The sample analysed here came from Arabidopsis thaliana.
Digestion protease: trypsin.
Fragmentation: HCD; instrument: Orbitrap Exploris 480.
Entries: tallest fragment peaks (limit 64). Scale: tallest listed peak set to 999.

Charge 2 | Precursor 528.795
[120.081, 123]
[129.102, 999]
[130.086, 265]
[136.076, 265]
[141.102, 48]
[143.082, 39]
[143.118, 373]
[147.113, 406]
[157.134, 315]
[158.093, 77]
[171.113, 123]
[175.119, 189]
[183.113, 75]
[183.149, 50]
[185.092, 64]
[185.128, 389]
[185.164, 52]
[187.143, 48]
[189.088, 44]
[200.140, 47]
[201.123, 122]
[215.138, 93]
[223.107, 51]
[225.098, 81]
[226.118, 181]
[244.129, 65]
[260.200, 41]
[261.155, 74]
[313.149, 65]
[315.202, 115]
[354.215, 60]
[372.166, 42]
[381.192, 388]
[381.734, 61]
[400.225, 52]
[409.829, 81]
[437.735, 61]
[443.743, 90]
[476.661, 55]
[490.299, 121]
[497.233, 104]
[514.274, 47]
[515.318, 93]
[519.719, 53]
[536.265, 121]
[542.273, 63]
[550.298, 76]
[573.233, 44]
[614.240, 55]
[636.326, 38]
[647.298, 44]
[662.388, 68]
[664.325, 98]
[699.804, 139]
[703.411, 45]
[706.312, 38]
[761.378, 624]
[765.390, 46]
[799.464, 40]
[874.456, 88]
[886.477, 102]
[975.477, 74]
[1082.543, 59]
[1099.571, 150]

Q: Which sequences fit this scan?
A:
- AVSHFPTAVK - 0.98

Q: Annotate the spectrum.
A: 120.081 -> immonium F; 129.102 -> y1-H2O; 130.086 -> y1-NH3; 143.118 -> a2; 147.113 -> y1; 171.113 -> b2; 372.166 -> int(SHF); 400.225 -> y7^2+; 443.743 -> y8^2+; 514.274 -> a5; 515.318 -> y5; 542.273 -> b5; 662.388 -> y6; 886.477 -> y8